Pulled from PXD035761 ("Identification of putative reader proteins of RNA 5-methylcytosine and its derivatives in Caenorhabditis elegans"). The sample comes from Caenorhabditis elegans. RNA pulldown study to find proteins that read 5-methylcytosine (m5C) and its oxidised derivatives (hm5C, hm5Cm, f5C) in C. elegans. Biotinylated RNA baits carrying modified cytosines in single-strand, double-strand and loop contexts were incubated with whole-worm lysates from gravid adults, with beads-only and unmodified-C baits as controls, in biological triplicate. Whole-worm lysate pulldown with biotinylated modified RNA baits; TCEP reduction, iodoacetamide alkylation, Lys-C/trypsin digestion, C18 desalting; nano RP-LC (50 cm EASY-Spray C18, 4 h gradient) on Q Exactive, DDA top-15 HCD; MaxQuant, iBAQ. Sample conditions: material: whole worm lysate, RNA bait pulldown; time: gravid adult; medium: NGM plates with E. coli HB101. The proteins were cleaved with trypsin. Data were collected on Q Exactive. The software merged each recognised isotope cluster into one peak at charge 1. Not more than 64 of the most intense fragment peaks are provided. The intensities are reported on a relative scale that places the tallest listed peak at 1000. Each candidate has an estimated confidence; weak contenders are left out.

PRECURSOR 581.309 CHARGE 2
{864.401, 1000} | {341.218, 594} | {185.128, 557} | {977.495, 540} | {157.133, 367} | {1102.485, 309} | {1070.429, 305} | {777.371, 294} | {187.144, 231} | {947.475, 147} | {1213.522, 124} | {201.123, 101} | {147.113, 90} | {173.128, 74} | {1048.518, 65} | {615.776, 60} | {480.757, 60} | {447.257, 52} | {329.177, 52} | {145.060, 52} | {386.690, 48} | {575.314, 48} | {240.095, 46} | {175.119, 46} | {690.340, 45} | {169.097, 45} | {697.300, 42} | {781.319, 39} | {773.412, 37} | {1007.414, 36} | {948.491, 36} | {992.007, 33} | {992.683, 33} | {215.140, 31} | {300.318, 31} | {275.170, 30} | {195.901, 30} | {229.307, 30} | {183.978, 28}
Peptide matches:
#1 LALSSDQTAQK (99%)
Modifications: none | Elemental formula: C48H84N14O19 | Theoretical neutral mass: 1160.6037 Da | Intensity explained: 57% | Bonds covered: 9 of 10 | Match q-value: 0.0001 | Taxon: Caenorhabditis elegans
Ions assigned: 147.113 is y1, 275.170 is y2, 447.257 is y4, 575.314 is y5, 690.340 is y6, 777.371 is y7, 864.401 is y8, 977.495 is y9, 1048.518 is y10, 185.128 is b2, 329.177 is y3-NH3, 157.133 is a2, 173.128 is int LS-CO, 201.123 is int LS